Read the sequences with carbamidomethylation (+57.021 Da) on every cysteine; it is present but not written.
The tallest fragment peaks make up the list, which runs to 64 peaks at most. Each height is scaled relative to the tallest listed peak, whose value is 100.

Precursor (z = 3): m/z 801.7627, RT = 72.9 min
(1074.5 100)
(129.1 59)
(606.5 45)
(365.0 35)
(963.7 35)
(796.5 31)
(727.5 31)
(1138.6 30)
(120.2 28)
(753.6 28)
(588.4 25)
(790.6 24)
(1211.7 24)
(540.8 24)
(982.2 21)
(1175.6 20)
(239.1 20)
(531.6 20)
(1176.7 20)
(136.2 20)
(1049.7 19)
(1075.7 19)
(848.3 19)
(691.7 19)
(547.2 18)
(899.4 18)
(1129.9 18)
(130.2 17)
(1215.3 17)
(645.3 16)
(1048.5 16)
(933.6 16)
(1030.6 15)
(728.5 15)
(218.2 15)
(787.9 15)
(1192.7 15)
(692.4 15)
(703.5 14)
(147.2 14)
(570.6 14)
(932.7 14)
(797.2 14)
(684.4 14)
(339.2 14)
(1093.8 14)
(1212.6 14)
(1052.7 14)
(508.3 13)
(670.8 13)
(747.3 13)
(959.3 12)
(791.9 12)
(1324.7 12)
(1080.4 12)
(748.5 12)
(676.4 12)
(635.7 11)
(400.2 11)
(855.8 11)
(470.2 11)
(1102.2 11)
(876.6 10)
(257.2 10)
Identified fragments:
147.2,y1 +K
218.2,y2 +A
365.0,y3 +F
876.6,y8
1048.5,y10 +GD
1211.7,y11 +Y
606.5,y11++
1324.7,y12 +L
1074.5,y19++
257.2,b2 +KQ
932.7,b8
1192.7,b10 +FL
963.7,b17++
1093.8,b19++ +IF
727.5,y13-H2O++
239.1,b2-H2O
129.1,b2++ or y1-H2O
120.2,immonium F
136.2,immonium Y
1212.6,y11 13C
Likeliest peptide: KQAEAYLQFLYGDKAQAIFAK
Match confidence: 0.99
Molecular formula: C113H171N27O31; Precursor error: +1.2 ppm; Share of listed intensity explained: 42%; Cleavages seen: 10 of 20; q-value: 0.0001; Observed mass: 2402.266 Da

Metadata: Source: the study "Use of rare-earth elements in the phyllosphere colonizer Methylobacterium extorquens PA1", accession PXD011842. Material from Methylorubrum extorquens PA1 was analysed. Recorded for this sample: strain: PA1; material: bacterial cells. Protease: trypsin. Acquisition details: instrument Orbitrap Fusion, fragmentation HCD. Low-resolution MS/MS; allow 0.5 m/z on fragment masses.